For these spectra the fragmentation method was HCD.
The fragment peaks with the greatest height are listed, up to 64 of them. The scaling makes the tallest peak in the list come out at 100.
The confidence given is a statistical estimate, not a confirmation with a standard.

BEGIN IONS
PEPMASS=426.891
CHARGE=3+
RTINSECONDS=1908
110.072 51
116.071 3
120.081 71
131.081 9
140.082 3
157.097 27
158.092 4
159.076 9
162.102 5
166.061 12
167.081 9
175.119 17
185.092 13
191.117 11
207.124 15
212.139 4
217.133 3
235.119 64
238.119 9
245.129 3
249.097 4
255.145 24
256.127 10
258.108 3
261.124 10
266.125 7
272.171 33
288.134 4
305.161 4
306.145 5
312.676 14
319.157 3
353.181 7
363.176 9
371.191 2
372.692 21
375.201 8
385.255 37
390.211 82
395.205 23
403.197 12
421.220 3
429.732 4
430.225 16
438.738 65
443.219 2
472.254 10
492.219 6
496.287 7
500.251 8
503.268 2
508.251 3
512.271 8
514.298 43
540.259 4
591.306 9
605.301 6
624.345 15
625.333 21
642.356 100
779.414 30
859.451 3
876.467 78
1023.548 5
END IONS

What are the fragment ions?
- y5, 642.36
- y6^2, 390.21
- y7, 876.47
- immonium F, 120.08
- y7^2, 438.74
- PH internal, 235.12
- immonium H, 110.07
- y4, 514.30
- y3, 385.26
- y2, 272.17
- y6, 779.41
- a2, 157.10
- y2-17, 255.15
- y5-17, 625.33
- y1, 175.12
- y7-17^2, 430.23
- PH-28 internal, 207.12
- y5-18, 624.35
- y5-18^2, 312.68
- b2, 185.09
- b4, 403.20
- b3, 256.13
- a5, 472.25
- SA internal, 159.08
- b3-18, 238.12
- b2-18, 167.08
- SA-28 internal, 131.08
- y10^2, 591.31
- PHQ internal, 363.18
- b5, 500.25
- a4, 375.20
- y8^2, 512.27
- y4-18, 496.29
- HQ internal, 266.13
- QEL-18 internal, 353.18
- PHQEL internal, 605.30
- PHQE internal, 492.22
- SAF internal, 306.15
- y7-18^2, 429.73
- y1-17, 158.09
- SAF-18 internal, 288.13
- FP-28 internal, 217.13
- QE internal, 258.11
- HQEL internal, 508.25
- precursor-17^3, 421.22
- FP internal, 245.13
- b6^2, 319.16
- QEL internal, 371.19
- y8-18^2, 503.27

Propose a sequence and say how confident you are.
1. PSAFPHQELPR | 0.99

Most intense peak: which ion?
Peak m/z 642.356 -> y5: the last 5 residues (QELPR), charge 1+.